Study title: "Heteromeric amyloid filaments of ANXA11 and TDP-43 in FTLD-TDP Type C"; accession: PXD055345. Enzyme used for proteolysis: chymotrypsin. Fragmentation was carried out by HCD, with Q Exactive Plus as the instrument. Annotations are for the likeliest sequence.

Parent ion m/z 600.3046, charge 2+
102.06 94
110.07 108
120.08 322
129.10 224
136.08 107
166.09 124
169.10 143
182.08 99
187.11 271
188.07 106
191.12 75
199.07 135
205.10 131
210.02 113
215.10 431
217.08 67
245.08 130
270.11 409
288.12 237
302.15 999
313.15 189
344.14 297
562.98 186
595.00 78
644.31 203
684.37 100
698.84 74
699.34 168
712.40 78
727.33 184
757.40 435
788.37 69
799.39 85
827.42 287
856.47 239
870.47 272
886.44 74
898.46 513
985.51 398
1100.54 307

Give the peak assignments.
  205.10 y_1
  302.15 y_2
  644.31 y_5
  757.40 y_6
  856.47 y_7
  985.51 y_8
  1100.54 y_9
  215.10 b_2
  344.14 b_3
  712.40 b_6
  827.42 b_7
  898.46 b_8
  187.11 a_2
  870.47 a_8
  169.10 internal AP
  217.08 internal DE-CO
  245.08 internal DE
  102.06 E immonium

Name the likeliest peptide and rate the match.
#1 VDEVIRDAPW [confident, 99%]